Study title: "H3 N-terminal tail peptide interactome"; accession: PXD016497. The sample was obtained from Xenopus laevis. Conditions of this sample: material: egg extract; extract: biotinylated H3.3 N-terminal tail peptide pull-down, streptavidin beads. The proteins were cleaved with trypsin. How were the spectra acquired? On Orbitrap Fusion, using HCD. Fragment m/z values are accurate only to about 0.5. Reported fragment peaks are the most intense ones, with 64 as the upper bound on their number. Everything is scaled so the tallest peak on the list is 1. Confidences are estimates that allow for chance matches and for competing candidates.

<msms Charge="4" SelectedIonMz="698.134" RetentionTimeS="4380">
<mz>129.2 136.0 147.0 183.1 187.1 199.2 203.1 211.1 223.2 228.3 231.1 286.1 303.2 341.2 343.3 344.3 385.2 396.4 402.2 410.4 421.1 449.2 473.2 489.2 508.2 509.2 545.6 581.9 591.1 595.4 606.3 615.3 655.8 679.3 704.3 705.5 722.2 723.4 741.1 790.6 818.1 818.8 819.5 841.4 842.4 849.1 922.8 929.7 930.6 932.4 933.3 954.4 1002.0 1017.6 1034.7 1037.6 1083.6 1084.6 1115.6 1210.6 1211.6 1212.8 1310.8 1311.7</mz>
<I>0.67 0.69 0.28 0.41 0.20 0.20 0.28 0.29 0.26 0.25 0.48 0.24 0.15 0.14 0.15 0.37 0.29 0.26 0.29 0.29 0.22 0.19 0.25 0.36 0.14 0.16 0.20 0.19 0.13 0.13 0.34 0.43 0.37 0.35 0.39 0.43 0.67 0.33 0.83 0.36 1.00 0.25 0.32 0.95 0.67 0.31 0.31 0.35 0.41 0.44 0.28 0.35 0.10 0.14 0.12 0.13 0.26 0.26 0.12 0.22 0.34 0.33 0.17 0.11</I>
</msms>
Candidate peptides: {"SYKETIPIYDVAVVKELPENVVQR": 0.99}
PTMs: none | Molecular formula: C127H205N31O39 | Calculated mass: 2788.5011 Da | Matched intensity: 49% | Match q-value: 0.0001
Interpreted peaks: 303.2 (y(2)), 402.2 (y(3)), 615.3 (y(5)), 841.4 (y(7)), 421.1 (y(7)++), 954.4 (y(8)), 1083.6 (y(9)), 1211.6 (y(10)), 1310.8 (y(11)), 705.5 (y(12)++), 741.1 (y(13)++), 790.6 (y(14)++), 929.7 (y(16)++), 1034.7 (y(18)++), 508.2 (b(4)), 722.2 (b(6)), 819.5 (b(7)), 410.4 (b(7)++), 932.4 (b(8)), 1210.6 (b(10)), 286.1 (y(2)-NH3), 385.2 (y(3)-NH3), 591.1 (b(5)-H2O), 704.3 (b(6)-H2O), 136.0 (immonium Y), 842.4 (y(7) iso1), 933.3 (b(8) iso1), 1311.7 (y(11) iso1)